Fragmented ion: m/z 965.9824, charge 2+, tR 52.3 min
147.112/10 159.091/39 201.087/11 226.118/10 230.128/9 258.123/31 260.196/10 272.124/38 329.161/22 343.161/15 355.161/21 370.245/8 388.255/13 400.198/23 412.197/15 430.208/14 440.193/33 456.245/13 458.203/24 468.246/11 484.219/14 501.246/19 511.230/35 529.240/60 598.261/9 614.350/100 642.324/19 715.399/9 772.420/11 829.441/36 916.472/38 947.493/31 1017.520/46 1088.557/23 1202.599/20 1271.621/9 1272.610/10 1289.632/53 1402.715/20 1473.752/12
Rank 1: EAAWAISNATSGGTPEQIK
Confidence: 99%
Alternatives: none in contention
PTMs: none | Formula: C83H131N23O30 | Calculated monoisotopic mass: 1929.9432 Da | Share of listed intensity explained: 89% | Bond coverage: 16 of 18 | Neutral mass: 1929.950 Da | Order taken from the database: E1-A2, P15-E16
Fragment annotation:
ion	m/z
y1	147.112
immonium W	159.091
b2	201.087
internal-AW-CO	230.128
internal-AW	258.123
y2	260.196
b3	272.124
internal-AAW	329.161
internal-PEQ	355.161
y3-H2O	370.245
y3	388.255
internal-AAWA	400.198
a4	430.208
b4-H2O	440.193
b4	458.203
internal-PEQI	468.246
a5	501.246
b5-H2O	511.230
b5	529.240
y5	614.350
b6	642.324
y6	715.399
y7	772.420
y8	829.441
y9	916.472
y10	1017.520
y11	1088.557
y12	1202.599
y13-H2O	1271.621
y13-NH3	1272.610
y13	1289.632
y14	1402.715
y15	1473.752

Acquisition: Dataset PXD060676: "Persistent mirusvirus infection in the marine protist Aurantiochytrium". Cell pellets lysed in NP-40/deoxycholate buffer, benzonase-treated, SDS/DTT denatured, alkylated, bead-based (SP3-like) cleanup, trypsin/Lys-C digestion, SPE desalting; nanoLC C18 on Orbitrap Fusion Lumos, DDA or DIA with three gas-phase m/z range injections. Proteolysis was carried out with trypsin. Instrument used: Orbitrap Fusion Lumos. Fragmentation used: HCD.